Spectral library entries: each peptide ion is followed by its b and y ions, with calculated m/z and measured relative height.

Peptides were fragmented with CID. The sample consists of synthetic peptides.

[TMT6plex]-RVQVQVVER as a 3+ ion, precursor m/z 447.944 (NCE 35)
175.119=46 [y1],193.639=4 [b1++],243.174=2 [b2++],251.653=3 [y4++],304.162=6 [y2]
307.203=13 [b3++],315.682=1 [y5++],356.737=5 [b4++],365.216=3 [y6++],386.271=4 [b1]
403.230=23 [y3],420.766=52 [b5++],470.301=69 [b6++],478.780=1 [y8++],485.340=11 [b2]
502.298=35 [y4],519.835=59 [b7++],584.356=100 [b8++],613.398=18 [b3],630.357=23 [y5]
712.467=2 [b4],729.425=8 [y6],840.525=4 [b5],857.484=1 [y7],939.594=4 [b6]
956.552=1 [y8]

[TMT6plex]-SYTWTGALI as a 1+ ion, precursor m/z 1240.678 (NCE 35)
480.266=5 [b2],581.313=13 [b3],767.393=18 [b4],868.440=24 [b5],925.462=23 [b6]
996.499=88 [b7],1109.583=100 [b8]

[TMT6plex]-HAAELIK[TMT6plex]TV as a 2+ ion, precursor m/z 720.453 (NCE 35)
367.229=35 [b1],376.219=2 [b5++],401.784=1 [y5++],432.761=5 [b6++],438.266=31 [b2]
501.823=2 [y7++],509.303=21 [b3],537.342=1 [y8++],576.392=44 [y3],611.390=100 [b7++]
638.346=43 [b4],661.913=86 [b8++],689.476=47 [y4],751.430=26 [b5],802.560=31 [y5]
864.514=27 [b6],931.603=23 [y6],1002.640=53 [y7],1073.677=67 [y8]

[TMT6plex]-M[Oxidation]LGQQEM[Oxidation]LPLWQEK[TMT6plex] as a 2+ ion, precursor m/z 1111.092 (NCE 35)
376.276=1 [y1],505.318=1 [y2],633.377=2 [y3],819.456=2 [y4],932.540=1 [y5]
1029.593=8 [y6],1079.506=100 [b7],1142.677=1 [y7],1192.590=2 [b8]

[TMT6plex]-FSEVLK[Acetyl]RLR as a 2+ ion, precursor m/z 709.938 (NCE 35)
288.203=17 [y2],364.250=2 [y5++],377.239=51 [b1],413.785=6 [y6++],444.304=9 [y3]
464.271=44 [b2],478.306=4 [y7++],488.289=7 [b6++],521.822=15 [y8++],566.340=75 [b7++]
593.313=96 [b3],614.410=23 [y4],622.882=84 [b8++],692.382=100 [b4],727.494=11 [y5]
805.466=36 [b5],826.562=59 [y6],955.605=45 [y7],975.571=27 [b6],1042.637=23 [y8]
1131.672=26 [b7],1244.756=59 [b8]

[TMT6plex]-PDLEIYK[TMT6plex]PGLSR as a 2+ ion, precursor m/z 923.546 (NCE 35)
375.235=7 [y3],432.257=3 [y4],442.250=100 [b2],529.309=52 [y5],555.334=19 [b3]
581.861=22 [y8++],646.382=3 [y9++],659.395=24 [b7++],684.377=66 [b4],702.924=80 [y10++]
707.921=4 [b8++],736.432=13 [b9++],760.438=3 [y11++],797.461=44 [b5],836.490=40 [b11++]
886.567=36 [y6],960.524=20 [b6],1049.630=45 [y7],1162.715=48 [y8],1291.757=21 [y9]
1317.782=43 [b7],1404.841=81 [y10],1414.835=1 [b8],1471.856=18 [b9],1519.868=3 [y11]
1584.940=2 [b10],1671.972=19 [b11]

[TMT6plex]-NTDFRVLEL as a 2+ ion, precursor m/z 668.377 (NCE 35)
344.213=2 [b1],432.232=4 [b5++],445.261=2 [b2],473.297=2 [y4],481.766=2 [b6++]
538.309=5 [b7++],560.288=93 [b3],602.830=19 [b8++],629.398=1 [y5],707.356=1 [b4]
776.466=100 [y6],891.493=2 [y7],992.541=2 [y8]

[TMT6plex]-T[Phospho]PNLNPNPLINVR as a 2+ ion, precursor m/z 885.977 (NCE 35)
388.230=3 [y3],411.184=36 [b1],501.314=2 [y4],622.280=4 [b3],711.451=9 [y6]
735.364=8 [b4],825.494=2 [y7],849.407=20 [b5],922.547=37 [y8],1036.590=18 [y9]
1060.503=6 [b7],1149.674=6 [y10],1270.639=2 [b9],1360.770=100 [y12],1383.724=3 [b10]
1497.766=6 [b11],1596.835=2 [b12]

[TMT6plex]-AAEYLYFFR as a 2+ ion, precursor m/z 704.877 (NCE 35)
301.207=31 [b1],322.187=5 [y2],372.244=22 [b2],373.205=2 [y5++],469.256=10 [y3]
501.287=54 [b3],519.258=1 [y7++],554.777=1 [y8++],632.319=21 [y4],664.350=52 [b4]
745.403=16 [y5],777.434=87 [b5],908.466=65 [y6],940.498=100 [b6],1037.509=27 [y7]
1087.566=57 [b7],1108.546=44 [y8],1234.635=36 [b8]

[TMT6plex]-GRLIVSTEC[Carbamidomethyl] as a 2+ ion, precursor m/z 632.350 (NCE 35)
179.048=3 [y1],308.091=3 [y2],335.234=5 [b4++],384.768=11 [b5++],409.139=3 [y3]
428.284=6 [b6++],443.293=4 [b2],478.808=13 [b7++],489.258=2 [y8++],496.171=5 [y4]
543.329=100 [b8++],556.377=4 [b3],595.239=5 [y5],669.461=8 [b4],708.323=2 [y6]
768.529=12 [b5],821.407=1 [y7],855.561=4 [b6],956.609=4 [b7],1085.652=12 [b8]

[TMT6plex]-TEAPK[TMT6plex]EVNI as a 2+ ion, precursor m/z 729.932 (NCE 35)
331.218=7 [b1],345.213=2 [y3],416.260=2 [y5++],460.260=28 [b2],464.787=2 [y6++]
474.256=1 [y4],493.308=8 [b5++],500.305=3 [y7++],531.298=17 [b3],557.829=51 [b6++]
564.827=3 [y8++],607.363=45 [b7++],628.350=4 [b4],664.385=100 [b8++],831.514=1 [y5]
928.567=29 [y6],985.608=2 [b5],999.604=27 [y7],1128.646=10 [y8],1213.719=1 [b7]